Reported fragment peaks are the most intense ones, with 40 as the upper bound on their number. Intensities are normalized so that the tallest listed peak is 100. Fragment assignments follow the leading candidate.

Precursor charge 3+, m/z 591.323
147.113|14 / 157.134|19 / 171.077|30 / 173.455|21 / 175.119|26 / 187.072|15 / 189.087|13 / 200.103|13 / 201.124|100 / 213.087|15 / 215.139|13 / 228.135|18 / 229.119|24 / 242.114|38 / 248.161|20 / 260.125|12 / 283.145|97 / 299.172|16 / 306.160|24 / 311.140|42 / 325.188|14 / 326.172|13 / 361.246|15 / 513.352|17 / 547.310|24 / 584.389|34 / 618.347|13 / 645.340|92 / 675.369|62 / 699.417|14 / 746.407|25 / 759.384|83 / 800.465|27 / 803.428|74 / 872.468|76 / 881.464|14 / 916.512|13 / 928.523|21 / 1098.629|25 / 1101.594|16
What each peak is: 147.11 y1 | 171.08 b2-H2O | 189.09 b2 | 200.10 internal GAA | 228.14 internal AVG | 242.11 b3-H2O | 248.16 y2 | 260.13 b3 | 299.17 internal AVGA | 361.25 y3 | 547.31 y5 | 618.35 y6 | 675.37 y7 | 746.41 y8 | 803.43 y9 | 916.51 y10 | 1101.59 y13
Matches:
- STAVGAAIGGALGAGAGELTK (0.99)
Mods: none
Elemental formula: C75H130N22O27
Calculated mass: 1770.9476 Da
Intensity explained: 34%
Cleavages seen: 12 of 20
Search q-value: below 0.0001
Observed mass: 1770.947 Da

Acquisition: Source species: Fusobacterium nucleatum subsp. nucleatum ATCC 23726. Experimental condition: strain: ATCC 23726; material: cells; genome: NZ_CP028109.1. The proteins underwent trypsin digestion. Recorded with HCD fragmentation (instrument: Orbitrap Fusion).